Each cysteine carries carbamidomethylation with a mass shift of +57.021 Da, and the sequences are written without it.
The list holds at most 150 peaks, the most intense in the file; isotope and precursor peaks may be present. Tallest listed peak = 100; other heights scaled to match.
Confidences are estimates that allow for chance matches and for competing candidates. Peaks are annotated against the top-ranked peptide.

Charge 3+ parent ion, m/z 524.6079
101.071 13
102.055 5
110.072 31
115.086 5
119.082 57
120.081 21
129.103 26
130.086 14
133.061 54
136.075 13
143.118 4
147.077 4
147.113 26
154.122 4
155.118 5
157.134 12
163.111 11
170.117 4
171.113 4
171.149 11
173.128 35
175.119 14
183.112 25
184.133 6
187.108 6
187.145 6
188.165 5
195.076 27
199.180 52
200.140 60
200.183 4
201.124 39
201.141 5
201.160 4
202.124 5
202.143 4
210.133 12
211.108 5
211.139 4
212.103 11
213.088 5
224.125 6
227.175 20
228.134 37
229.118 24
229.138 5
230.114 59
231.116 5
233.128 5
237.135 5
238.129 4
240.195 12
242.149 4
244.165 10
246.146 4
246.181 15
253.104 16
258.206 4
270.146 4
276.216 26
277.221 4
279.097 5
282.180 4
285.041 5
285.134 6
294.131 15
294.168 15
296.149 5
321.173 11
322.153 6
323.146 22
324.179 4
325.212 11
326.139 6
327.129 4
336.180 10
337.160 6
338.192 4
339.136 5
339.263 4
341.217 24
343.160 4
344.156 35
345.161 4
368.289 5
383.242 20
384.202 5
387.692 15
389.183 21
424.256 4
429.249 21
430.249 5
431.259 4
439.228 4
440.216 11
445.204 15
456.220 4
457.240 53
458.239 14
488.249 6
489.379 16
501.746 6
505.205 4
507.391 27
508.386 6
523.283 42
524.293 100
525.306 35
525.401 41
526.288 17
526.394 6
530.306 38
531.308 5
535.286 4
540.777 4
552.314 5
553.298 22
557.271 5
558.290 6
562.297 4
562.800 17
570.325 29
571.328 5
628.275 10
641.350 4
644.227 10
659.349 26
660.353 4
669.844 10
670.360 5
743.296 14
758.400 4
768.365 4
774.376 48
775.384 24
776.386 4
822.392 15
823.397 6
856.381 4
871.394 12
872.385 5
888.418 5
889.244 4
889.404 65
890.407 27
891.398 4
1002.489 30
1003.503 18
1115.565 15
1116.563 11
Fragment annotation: 147.113 is y1 +K | 246.181 is y2 +V | 383.242 is y3 +H | 530.306 is y4 +F | 659.349 is y5 +E | 774.376 is y6 +N(deam) | 387.692 is y6^2 | 889.404 is y7 +D | 445.204 is y7^2 | 1002.489 is y8 +L | 501.746 is y8^2 | 1115.565 is y9 +L | 558.290 is y9^2 | 230.114 is b2 +TQ | 344.156 is b3 +N | 457.240 is b4 +I | 570.325 is b5 +L | 129.103 is y1-H2O | 130.086 is y1-NH3 | 321.173 is y5-H2O^2 | 871.394 is y7-H2O | 872.385 is y7-NH3 | 212.103 is b2-H2O | 213.088 is b2-NH3 | 327.129 is b3-NH3 | 439.228 is b4-H2O | 440.216 is b4-NH3 | 552.314 is b5-H2O | 553.298 is b5-NH3 | 341.217 is int. NIL | 384.202 is int. FHV | 101.071 is imm(Q) | 102.055 is imm(E) | 110.072 is imm(H) | 120.081 is imm(F) | 231.116 is b2 isotope | 345.161 is b3 isotope | 458.239 is b4 isotope | 531.308 is y4 isotope | 571.328 is b5 isotope | 660.353 is y5 isotope | 775.384 is y6 isotope | 776.386 is y6 2nd isotope | 890.407 is y7 isotope | 1116.563 is y9 isotope
Rank 1: TQNILLDN(deam)EFHVK
Probability: 0.99
Precursor mass error: +1.7 ppm
Bond coverage: 11 of 12
Species: Homo sapiens
Neutral mass: 1570.802 Da
Residues the ladder does not order: T1-Q2

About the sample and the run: Source organism: Homo sapiens. Protease: trypsin. Fragmentation by HCD.